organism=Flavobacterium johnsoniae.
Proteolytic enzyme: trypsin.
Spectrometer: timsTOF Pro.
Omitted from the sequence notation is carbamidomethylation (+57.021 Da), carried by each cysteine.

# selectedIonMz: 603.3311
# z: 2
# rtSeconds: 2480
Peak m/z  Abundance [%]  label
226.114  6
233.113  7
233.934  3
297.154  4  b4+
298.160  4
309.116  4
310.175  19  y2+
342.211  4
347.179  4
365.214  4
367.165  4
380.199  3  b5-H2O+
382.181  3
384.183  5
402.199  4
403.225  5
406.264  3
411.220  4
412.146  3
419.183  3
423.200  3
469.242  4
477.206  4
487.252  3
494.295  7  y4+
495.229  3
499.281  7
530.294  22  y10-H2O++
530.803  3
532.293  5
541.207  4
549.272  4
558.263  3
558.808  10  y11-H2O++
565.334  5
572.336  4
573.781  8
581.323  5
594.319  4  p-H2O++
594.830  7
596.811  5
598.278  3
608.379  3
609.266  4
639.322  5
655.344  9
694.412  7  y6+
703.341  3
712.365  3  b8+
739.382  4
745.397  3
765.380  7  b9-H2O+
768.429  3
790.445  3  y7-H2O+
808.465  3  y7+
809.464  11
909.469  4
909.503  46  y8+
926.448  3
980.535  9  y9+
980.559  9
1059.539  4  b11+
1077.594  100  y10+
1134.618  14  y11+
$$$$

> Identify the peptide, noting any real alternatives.
AGPATNSLAIYK
Confidence: 99%
Could also be: -

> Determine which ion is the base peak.
Assignment for m/z 1077.594: y10+, i.e. the last 10 residues (PATNSLAIYK), charge 1+.

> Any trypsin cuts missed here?
None were missed.

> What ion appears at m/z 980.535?
The ion at m/z 980.535 is y9+, corresponding to the last 9 residues (ATNSLAIYK), charge 1+.

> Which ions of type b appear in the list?
b4, b8 and b11.